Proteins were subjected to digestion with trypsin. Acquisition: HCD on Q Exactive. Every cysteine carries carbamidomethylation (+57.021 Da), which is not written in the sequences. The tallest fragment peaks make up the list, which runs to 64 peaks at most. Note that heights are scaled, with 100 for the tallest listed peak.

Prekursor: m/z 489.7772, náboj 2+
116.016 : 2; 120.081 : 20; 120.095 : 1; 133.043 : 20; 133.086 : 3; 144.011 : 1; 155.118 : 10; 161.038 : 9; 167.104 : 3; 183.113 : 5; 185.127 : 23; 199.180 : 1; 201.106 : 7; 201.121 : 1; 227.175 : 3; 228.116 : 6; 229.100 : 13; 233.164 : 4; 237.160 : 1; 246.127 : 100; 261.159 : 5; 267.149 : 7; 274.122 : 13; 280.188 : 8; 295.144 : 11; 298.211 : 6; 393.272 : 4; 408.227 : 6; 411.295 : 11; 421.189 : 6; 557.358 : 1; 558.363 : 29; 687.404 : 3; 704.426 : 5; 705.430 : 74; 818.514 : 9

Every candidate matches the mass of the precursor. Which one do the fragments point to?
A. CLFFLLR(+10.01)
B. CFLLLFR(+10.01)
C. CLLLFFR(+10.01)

Which one? A, CLFFLLR(+10.01). Counting the matched b and y ions gives 8 for A, 4 for B and 4 for C.

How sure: 0.99
Interpreted peaks: a2 = 246.13, y5 = 705.43, y4 = 558.36, y1 = 185.13, a1 = 133.04, Imm-F = 120.08, b2 = 274.12, internal-FF = 295.14, y3 = 411.30, y6 = 818.51, internal-FF-CO = 267.15, y2 = 298.21, internal-LFF = 408.23, b3 = 421.19, internal-LF = 261.16, internal-LF-CO = 233.16, internal-LL = 227.18, internal-LL-CO = 199.18